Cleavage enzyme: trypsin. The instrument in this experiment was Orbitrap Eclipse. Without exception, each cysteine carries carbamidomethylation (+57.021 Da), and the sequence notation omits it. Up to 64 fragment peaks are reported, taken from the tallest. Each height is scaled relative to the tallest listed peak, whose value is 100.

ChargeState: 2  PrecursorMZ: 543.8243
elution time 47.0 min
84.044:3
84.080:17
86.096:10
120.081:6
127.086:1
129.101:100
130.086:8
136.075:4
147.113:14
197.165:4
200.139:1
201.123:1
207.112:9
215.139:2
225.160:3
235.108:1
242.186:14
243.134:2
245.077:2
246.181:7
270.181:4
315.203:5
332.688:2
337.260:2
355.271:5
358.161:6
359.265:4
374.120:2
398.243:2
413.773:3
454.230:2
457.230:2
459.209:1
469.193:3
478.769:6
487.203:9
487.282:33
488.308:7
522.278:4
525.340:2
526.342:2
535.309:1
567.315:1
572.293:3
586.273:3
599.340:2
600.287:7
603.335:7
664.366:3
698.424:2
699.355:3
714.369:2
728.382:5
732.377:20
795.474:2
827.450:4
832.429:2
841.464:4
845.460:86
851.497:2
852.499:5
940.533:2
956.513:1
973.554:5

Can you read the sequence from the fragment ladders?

Neutral mass 1085.634 Da (precursor m/z 543.8243, 2+).

y ions read from the C-terminal end; the starting point is water plus a proton (19.018):
y1 147.113: +128.095 = K
y2 246.181: +99.068 = V
y3 359.265: +113.084 = L/I
y4 488.308: +129.043 = E
y5 603.335: +115.027 = D
y6 732.377: +129.042 = E
y7 845.460: +113.083 = L/I
y8 973.554: +128.094 = K
Last y ion to MH+: 113.09 = L/I

The b series goes from the N-terminus, and its starting value is a proton (1.007):
b2 242.186: +241.179 = a gap (could be K + L/I, in either order)
b3 355.271: +113.085 = L/I
b5 599.340: +244.069 = a gap (could be D + E, or M(+15.99) + P, in either order)
b6 728.382: +129.042 = E
b7 841.464: +113.082 = L/I
b8 940.533: +99.069 = V
What is left from the last b ion to MH+ less water: 128.10 = K

Record: peptide LKLEDELVK, matched; mass 1085.633 Da, calculated. These steps cannot tell L from I.

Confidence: 99%
Assigned peaks: {"84.044": "imm. E-H2O", "84.080": "imm. K-NH3", "86.096": "imm. L/I", "129.101": "y1-H2O", "130.086": "y1-NH3", "147.113": "y1", "215.139": "internal LE-CO", "225.160": "b2-NH3", "242.186": "b2", "243.134": "internal LE", "245.077": "internal ED", "246.181": "y2", "337.260": "b3-H2O", "355.271": "b3", "358.161": "internal LED", "359.265": "y3", "374.120": "internal EDE", "457.230": "internal DELV", "478.769": "y8-NH3++", "487.203": "internal LEDE", "487.282": "y8++", "488.308": "y4", "535.309": "precursor-NH3++", "599.340": "b5", "603.335": "y5", "714.369": "y6-H2O", "728.382": "b6", "732.377": "y6", "827.450": "y7-H2O", "841.464": "b7", "845.460": "y7", "940.533": "b8", "973.554": "y8"}